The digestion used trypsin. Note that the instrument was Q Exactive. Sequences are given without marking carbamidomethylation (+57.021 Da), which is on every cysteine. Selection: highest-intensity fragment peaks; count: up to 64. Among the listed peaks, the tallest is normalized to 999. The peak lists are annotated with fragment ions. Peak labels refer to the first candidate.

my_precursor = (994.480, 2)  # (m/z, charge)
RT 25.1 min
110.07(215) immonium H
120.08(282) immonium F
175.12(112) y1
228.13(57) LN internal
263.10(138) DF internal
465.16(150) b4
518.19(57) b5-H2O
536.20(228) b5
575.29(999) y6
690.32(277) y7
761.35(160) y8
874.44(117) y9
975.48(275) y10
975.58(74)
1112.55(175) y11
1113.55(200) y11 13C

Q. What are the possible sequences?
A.
  SDFDALNIHTLAN(deam)GGTQGR 0.99

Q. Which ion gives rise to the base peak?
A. m/z 575.29 is assigned as y6, that is, the last 6 residues (GGTQGR), charge 1+.